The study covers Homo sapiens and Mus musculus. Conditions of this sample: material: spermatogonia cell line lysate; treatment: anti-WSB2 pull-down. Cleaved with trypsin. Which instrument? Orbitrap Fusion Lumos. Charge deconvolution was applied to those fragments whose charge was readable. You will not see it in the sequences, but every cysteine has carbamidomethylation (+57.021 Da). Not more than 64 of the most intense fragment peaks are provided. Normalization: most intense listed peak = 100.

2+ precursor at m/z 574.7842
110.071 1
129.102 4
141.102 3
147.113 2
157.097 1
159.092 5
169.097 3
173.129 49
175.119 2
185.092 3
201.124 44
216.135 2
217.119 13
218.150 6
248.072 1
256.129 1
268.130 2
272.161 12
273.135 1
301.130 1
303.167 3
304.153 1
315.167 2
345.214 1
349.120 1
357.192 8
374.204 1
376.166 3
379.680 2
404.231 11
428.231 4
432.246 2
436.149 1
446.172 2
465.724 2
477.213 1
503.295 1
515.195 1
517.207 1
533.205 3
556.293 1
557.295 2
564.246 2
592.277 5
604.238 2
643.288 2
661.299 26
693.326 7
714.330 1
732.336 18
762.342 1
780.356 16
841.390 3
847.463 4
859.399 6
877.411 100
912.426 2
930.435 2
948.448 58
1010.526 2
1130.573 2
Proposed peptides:
  TVAPSTCSKPT | 99%
Modifications: only the fixed ones
Molecular formula: C47H81N13O18S
Matched intensity: 79%
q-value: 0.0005
Residues the ladder does not order: T1-V2, P10-T11
Peaks accounted for: 141.102 -> int(AP-CO); 157.097 -> int(PS-CO); 169.097 -> int(AP); 173.129 -> a2; 185.092 -> int(PS); 201.124 -> b2; 216.135 -> int(SK); 217.119 -> y2; 248.072 -> int(CS); 256.129 -> int(APS); 272.161 -> b3; 345.214 -> y3; 349.120 -> int(STC); 376.166 -> int(CSK); 432.246 -> y4; 436.149 -> int(STCS); 446.172 -> int(PSTC); 465.724 -> y9-H2O 2+; 477.213 -> int(TCSK); 533.205 -> int(PSTCS); 557.295 -> b6; 592.277 -> y5; 661.299 -> int(PSTCSK); 693.326 -> y6; 762.342 -> y7-H2O; 780.356 -> y7; 859.399 -> y8-H2O; 877.411 -> y8; 930.435 -> y9-H2O; 948.448 -> y9